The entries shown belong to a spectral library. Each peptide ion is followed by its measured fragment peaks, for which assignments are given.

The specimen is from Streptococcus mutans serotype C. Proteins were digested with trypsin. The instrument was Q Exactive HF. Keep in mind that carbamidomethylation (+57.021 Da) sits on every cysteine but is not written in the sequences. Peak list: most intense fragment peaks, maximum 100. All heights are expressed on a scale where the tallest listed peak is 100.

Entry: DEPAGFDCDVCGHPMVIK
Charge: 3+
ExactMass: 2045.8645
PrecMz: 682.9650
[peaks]
m/z 141.102 intensité 57
m/z 143.081 intensité 8
m/z 143.118 intensité 11
m/z 147.113 intensité 50 y1
m/z 155.082 intensité 32
m/z 159.077 intensité 9
m/z 159.112 intensité 9
m/z 169.097 intensité 37
m/z 175.119 intensité 38
m/z 177.103 intensité 11
m/z 181.060 intensité 33
m/z 195.088 intensité 9
m/z 199.071 intensité 17
m/z 201.123 intensité 13
m/z 216.100 intensité 9
m/z 217.081 intensité 89 a2
m/z 219.149 intensité 18
m/z 226.119 intensité 30 int. PAG
m/z 229.100 intensité 13
m/z 230.150 intensité 10
m/z 245.076 intensité 31 b2
m/z 247.146 intensité 10
m/z 249.160 intensité 79
m/z 260.196 intensité 16 y2
m/z 268.167 intensité 13
m/z 303.662 intensité 93
m/z 303.703 intensité 13
m/z 328.170 intensité 19 int. PMV
m/z 355.121 intensité 9
m/z 359.265 intensité 11 y3
m/z 391.090 intensité 12 int. DCD
m/z 488.213 intensité 18 int. PAGFD
m/z 500.349 intensité 10
m/z 529.258 intensité 9
m/z 536.281 intensité 9
m/z 584.659 intensité 11
m/z 587.359 intensité 100 y5
m/z 590.324 intensité 14
m/z 590.664 intensité 37
m/z 658.302 intensité 11 y11 2+
m/z 664.360 intensité 16
m/z 665.338 intensité 13
m/z 686.455 intensité 47
m/z 694.351 intensité 30
m/z 717.587 intensité 12
m/z 722.776 intensité 18
m/z 722.906 intensité 14
m/z 751.418 intensité 17
m/z 763.269 intensité 43
m/z 770.315 intensité 11
m/z 781.433 intensité 36 y7
m/z 817.857 intensité 18 y14 2+
m/z 823.516 intensité 31
m/z 880.405 intensité 39
m/z 884.987 intensité 49
m/z 894.460 intensité 17
m/z 901.904 intensité 14 y16 2+
m/z 941.467 intensité 74 y8
m/z 952.555 intensité 14
m/z 953.547 intensité 10
m/z 1009.457 intensité 17
m/z 1040.529 intensité 16 y9
m/z 1080.525 intensité 12
m/z 1081.544 intensité 12
m/z 1155.548 intensité 12
m/z 1167.556 intensité 16
m/z 1168.543 intensité 32
m/z 1193.672 intensité 17
m/z 1216.456 intensité 17
m/z 1307.729 intensité 12
m/z 1315.594 intensité 11 y11
m/z 1430.595 intensité 11
Assignment confidence: 99%

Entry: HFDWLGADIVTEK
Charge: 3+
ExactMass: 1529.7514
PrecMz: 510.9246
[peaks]
m/z 110.071 intensité 85 imm(H)
m/z 120.081 intensité 19 imm(F)
m/z 129.066 intensité 22 int. GA
m/z 129.102 intensité 37 y1-H2O
m/z 130.054 intensité 3
m/z 130.065 intensité 52
m/z 130.086 intensité 16 y1-NH3
m/z 131.080 intensité 3
m/z 136.076 intensité 17
m/z 141.102 intensité 3
m/z 147.112 intensité 42 y1
m/z 157.096 intensité 3
m/z 159.077 intensité 5 int. AD-CO
m/z 159.091 intensité 19 imm(W)
m/z 168.080 intensité 15
m/z 171.112 intensité 2 int. LG
m/z 172.108 intensité 3
m/z 173.128 intensité 5 int. VT-CO
m/z 175.118 intensité 3
m/z 178.133 intensité 3
m/z 183.112 intensité 10 int. VT-H2O
m/z 185.165 intensité 4 int. IV-CO
m/z 187.071 intensité 10 int. AD
m/z 187.087 intensité 3
m/z 198.127 intensité 57
m/z 201.123 intensité 50 int. VT
m/z 203.102 intensité 4 int. TE-CO
m/z 210.127 intensité 13
m/z 212.118 intensité 3
m/z 213.087 intensité 3 int. TE-H2O
m/z 213.159 intensité 4 int. IV
m/z 215.138 intensité 4
m/z 229.117 intensité 18 int. DI
m/z 231.097 intensité 9 int. TE
m/z 232.141 intensité 3
m/z 240.133 intensité 8
m/z 244.092 intensité 35 int. GAD
m/z 251.150 intensité 3
m/z 255.148 intensité 4
m/z 257.139 intensité 31 a2
m/z 274.116 intensité 3
m/z 276.154 intensité 22 y2
m/z 279.625 intensité 27
m/z 284.150 intensité 4
m/z 285.134 intensité 65 b2
m/z 285.167 intensité 4
m/z 293.624 intensité 8 b4 2+
m/z 300.155 intensité 4 int. ADI
m/z 303.652 intensité 11
m/z 303.695 intensité 7
m/z 312.156 intensité 9
m/z 313.656 intensité 5
m/z 314.206 intensité 3 int. IVT
m/z 318.648 intensité 4
m/z 327.129 intensité 3
m/z 327.655 intensité 9
m/z 328.187 intensité 4 int. DIV
m/z 329.181 intensité 22
m/z 336.168 intensité 18
m/z 338.159 intensité 9
m/z 343.160 intensité 3
m/z 357.175 intensité 25 int. LGAD
m/z 359.191 intensité 4 y3-H2O
m/z 377.202 intensité 99 y3
m/z 382.150 intensité 69 b3-H2O
m/z 387.188 intensité 3
m/z 400.160 intensité 67 b3
m/z 411.222 intensité 4
m/z 417.189 intensité 14
m/z 429.236 intensité 4 int. DIVT
m/z 456.244 intensité 4
m/z 457.182 intensité 7
m/z 458.257 intensité 11 y4-H2O
m/z 474.209 intensité 14
m/z 476.270 intensité 73 y4
m/z 524.248 intensité 3
m/z 539.276 intensité 4
m/z 540.267 intensité 3
m/z 542.264 intensité 12
m/z 552.253 intensité 4
m/z 557.290 intensité 4
m/z 558.244 intensité 45 a4
m/z 568.233 intensité 4 b4-H2O
m/z 569.249 intensité 4
m/z 570.263 intensité 12
m/z 586.239 intensité 100 b4
m/z 589.353 intensité 37 y5
m/z 671.325 intensité 8 a5
m/z 686.353 intensité 4
m/z 699.315 intensité 14 b5
m/z 704.379 intensité 58 y6
m/z 728.346 intensité 9 a6
m/z 756.343 intensité 25 b6
m/z 775.418 intensité 16 y7
m/z 777.436 intensité 3
m/z 814.424 intensité 8 y8-H2O
m/z 832.439 intensité 84 y8
m/z 848.420 intensité 3
m/z 942.415 intensité 17 b8
m/z 1063.514 intensité 5
Assignment confidence: 99%